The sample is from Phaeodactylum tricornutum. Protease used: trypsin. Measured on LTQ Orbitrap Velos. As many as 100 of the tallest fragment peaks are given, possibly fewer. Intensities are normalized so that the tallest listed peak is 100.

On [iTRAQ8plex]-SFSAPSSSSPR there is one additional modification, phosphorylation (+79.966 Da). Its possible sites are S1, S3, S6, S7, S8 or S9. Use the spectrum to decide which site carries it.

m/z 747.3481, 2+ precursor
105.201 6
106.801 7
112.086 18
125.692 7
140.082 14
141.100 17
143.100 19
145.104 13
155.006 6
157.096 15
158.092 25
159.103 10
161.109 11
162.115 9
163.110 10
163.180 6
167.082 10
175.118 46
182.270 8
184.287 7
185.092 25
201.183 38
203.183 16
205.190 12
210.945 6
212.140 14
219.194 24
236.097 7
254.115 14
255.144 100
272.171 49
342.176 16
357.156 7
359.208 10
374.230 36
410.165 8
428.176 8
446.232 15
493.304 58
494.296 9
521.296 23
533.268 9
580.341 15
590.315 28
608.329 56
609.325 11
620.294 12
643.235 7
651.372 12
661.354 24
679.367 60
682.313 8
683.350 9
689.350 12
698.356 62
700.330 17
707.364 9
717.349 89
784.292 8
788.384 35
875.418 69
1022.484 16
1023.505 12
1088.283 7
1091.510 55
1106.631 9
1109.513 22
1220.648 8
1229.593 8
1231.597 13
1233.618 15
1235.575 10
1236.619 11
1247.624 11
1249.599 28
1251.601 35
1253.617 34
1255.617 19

S1 accounts for y9 at 875.418 and y10 at 1022.484, which S3 cannot do. Agreement with y7 at 717.349, y8 at 788.384 and y9 at 875.418 is found for S1 but not for S6. The ion evidence from y7 at 717.349, y8 at 788.384 and y9 at 875.418 matches a modified S1 and not a modification on S7. site: S1 | peptide: [iTRAQ8plex]-S[Phospho]FSAPSSSSPR.

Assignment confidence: 99%
Fragment assignments: 175.118 y1, 272.171 y2, 359.208 y3, 446.232 y4, 533.268 y5, 620.294 y6, 717.349 y7, 788.384 y8, 875.418 y9, 1022.484 y10, 158.092 y1-NH3, 255.144 y2-NH3, 342.176 y3-NH3, 700.330 y7-NH3, 521.296 b2-H3PO4, 608.329 b3-H3PO4, 679.367 b4-H3PO4, 698.356 precursor-H3PO4^2, 157.096 int. PS-CO, 167.082 int. PS-H2O, 185.092 int. PS, 112.086 imm. R-NH3